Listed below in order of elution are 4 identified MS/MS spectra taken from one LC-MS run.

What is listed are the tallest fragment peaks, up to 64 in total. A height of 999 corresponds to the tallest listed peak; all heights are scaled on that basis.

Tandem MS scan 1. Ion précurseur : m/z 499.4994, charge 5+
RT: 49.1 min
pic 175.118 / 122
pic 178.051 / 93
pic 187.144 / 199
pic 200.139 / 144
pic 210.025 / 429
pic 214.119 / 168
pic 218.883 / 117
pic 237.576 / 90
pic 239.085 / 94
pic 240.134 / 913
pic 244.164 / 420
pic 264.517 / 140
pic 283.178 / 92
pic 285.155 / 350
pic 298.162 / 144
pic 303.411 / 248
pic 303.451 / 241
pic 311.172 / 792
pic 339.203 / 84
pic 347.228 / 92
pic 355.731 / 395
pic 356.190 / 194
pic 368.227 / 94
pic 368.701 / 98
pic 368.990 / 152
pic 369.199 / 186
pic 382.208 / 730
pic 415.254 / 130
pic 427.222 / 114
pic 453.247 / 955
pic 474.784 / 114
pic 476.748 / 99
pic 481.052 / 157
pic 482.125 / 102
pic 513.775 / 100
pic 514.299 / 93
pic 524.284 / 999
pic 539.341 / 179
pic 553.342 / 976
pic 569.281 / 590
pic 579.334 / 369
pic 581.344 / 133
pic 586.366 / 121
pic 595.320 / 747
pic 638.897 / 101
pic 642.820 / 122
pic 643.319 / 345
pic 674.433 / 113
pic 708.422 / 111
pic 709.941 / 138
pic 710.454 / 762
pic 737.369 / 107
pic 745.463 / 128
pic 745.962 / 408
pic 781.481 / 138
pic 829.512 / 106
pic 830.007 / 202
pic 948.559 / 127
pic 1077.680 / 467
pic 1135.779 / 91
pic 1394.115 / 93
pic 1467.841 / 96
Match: APAAAAAAAAVPAAAAAKPAAKPAVAKPK, probability 99%
Precursor mass error: +0.6 ppm; Bond coverage: 14 of 28; Organism: Drosophila virilis
Peak annotations: 200.139 = internal AK, 214.119 = internal AAA, 240.134 = b3, 244.164 = y2, 283.178 = a4, 285.155 = internal AAAA, 311.172 = b4, 339.203 = internal AAVP, 355.731 = y7(2+), 368.227 = internal AAKP, 382.208 = b5, 453.247 = b6, 524.284 = b7, 539.341 = y11(2+), 553.342 = y18(3+), 586.366 = y19(3+), 595.320 = b8, 674.433 = y14(2+), 709.941 = y15(2+), 710.454 = y7, 745.463 = y16(2+), 829.512 = y18(2+), 830.007 = y18(2+) iso1, 1077.680 = y11

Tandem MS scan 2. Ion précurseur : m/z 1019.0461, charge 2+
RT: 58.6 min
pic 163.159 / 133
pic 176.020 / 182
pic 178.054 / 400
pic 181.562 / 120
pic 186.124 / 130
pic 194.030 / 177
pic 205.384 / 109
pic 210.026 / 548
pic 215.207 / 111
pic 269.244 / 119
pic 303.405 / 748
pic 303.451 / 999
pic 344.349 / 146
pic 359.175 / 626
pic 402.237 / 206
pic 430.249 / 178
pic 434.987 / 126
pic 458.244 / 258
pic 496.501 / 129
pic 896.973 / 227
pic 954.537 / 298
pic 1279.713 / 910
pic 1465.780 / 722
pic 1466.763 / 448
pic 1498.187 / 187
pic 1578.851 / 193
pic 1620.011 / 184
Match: IMNVIGEPIDERGPIPSAK with an M+1 precursor, probability 90%
Bond coverage: 6 of 18
Peak annotations: 359.175 = b3, 402.237 = y4, 430.249 = a4, 458.244 = b4, 954.537 = y9, 1279.713 = y12, 1465.780 = y14, 1578.851 = y15

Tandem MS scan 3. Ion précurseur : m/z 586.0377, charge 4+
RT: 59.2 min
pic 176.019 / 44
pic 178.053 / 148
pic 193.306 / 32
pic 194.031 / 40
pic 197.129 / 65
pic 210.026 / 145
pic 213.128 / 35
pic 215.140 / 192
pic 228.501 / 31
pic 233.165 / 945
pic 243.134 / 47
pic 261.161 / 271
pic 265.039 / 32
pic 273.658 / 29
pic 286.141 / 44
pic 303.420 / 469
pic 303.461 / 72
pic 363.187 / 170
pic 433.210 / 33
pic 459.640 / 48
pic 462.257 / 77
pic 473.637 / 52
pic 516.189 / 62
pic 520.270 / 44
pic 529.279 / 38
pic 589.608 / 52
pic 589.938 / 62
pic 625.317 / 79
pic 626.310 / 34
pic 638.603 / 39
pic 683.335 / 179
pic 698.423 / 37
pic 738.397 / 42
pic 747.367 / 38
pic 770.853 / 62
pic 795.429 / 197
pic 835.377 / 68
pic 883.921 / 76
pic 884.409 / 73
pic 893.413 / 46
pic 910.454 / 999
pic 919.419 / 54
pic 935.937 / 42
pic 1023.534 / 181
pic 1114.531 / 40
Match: ELFIAPEGMHTGQFVYC(cam)GRK with an M+1 precursor, probability 90%
Bond coverage: 8 of 19; Organism: Drosophila virilis
Peak annotations: 215.140 = a2, 243.134 = b2, 520.270 = y4, 589.608 = y15(3+), 589.938 = y15(3+) iso1, 683.335 = y5, 770.853 = y13(2+), 835.377 = y14(2+), 883.921 = y15(2+), 919.419 = y16(2+), 1114.531 = y9

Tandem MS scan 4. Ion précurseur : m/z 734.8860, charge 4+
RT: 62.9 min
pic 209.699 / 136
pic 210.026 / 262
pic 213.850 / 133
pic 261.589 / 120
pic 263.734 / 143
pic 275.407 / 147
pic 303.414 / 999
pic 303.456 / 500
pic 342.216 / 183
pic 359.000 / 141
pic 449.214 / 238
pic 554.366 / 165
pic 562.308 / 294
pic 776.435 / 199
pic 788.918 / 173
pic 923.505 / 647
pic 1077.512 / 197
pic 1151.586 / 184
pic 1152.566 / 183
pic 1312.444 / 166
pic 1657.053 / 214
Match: NKVIVVEPADKHYYQPMFTLIGGGMK with an M+1 precursor, probability 90%
Bond coverage: 8 of 25; Organism: Drosophila virilis
Peak annotations: 342.216 = b3, 449.214 = y5, 554.366 = b5, 562.308 = y6, 776.435 = y8, 923.505 = y9, 1077.512 = y19(2+), 1151.586 = y11

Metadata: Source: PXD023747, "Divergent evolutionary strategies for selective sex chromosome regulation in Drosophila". Source species: Drosophila virilis. Recorded for this sample: treatment: FLAG pull-down of MSL2vir-FLAG; extract: anti-FLAG affinity purification, on-bead tryptic digest. Proteolytic enzyme: trypsin. The fragmentation method was HCD, and the measurements were made on Q Exactive HF.